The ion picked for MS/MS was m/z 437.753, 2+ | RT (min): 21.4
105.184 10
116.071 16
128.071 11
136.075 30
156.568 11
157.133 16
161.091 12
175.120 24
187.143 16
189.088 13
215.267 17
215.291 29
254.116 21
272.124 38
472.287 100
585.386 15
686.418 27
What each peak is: y1 +R = 175.120, y4 +PLS = 472.287, y6 +TI = 686.418, b2 +ST = 189.088, b3-H2O = 272.124, a2 = 161.091
Best candidate: STTIPLSR
Probability correct: 90%
Close rivals: none in contention
Formula: C37H67N11O13
Theoretical neutral mass: 873.4920 Da
Share of listed intensity explained: 53%
Cleavages seen: 3 of 7
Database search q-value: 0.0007
Species: Mycobacterium tuberculosis
Neutral mass: 873.491 Da
Order not fixed by the main ion series: S1-T2, T3-I4, P5-S7

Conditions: Source organism: Mycobacterium tuberculosis. Recorded for this sample: material: cells; medium: Middlebrook 7H9 with OADC; extract: whole-cell lysate, in-gel trypsin digest. Digestion was done with trypsin. Instrument used: Q Exactive.